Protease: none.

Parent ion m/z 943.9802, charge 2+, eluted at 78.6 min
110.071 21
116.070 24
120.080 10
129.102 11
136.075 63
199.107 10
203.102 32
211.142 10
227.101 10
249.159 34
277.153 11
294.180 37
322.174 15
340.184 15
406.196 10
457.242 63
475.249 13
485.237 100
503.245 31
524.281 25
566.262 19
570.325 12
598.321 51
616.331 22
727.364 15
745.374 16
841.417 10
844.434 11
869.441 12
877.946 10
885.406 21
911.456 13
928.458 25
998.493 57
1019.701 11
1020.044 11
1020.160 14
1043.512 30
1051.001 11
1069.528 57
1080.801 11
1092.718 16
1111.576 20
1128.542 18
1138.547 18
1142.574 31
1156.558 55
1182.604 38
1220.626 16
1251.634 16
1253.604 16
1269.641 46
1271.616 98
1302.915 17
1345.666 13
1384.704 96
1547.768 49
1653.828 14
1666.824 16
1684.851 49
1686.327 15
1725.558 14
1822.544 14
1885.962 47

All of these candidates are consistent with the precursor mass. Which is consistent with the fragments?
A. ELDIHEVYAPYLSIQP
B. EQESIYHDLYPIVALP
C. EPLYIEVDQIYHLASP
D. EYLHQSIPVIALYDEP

Which one? C, EPLYIEVDQIYHLASP.

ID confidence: 0.99
Peaks accounted for: imm H (110.07); y1 (116.07); imm Y (136.08); a2 (199.11); y2 (203.10); internal PL (211.14); b2 (227.10); internal LY-CO (249.16); internal LY (277.15); b3-H2O (322.17); b3 (340.18); internal YIE (406.20); a4 (475.25); b4-H2O (485.24); b4 (503.25); y5 (524.28); b5-H2O (598.32); b5 (616.33); b6-H2O (727.36); b6 (745.37); b7 (844.43); y8-NH3 (911.46); y9 (1043.51); y10 (1142.57); b10-H2O (1182.60); y11-H2O (1253.60); y11 (1271.62); b11-H2O (1345.67); y12 (1384.70); y13 (1547.77); b14 (1684.85)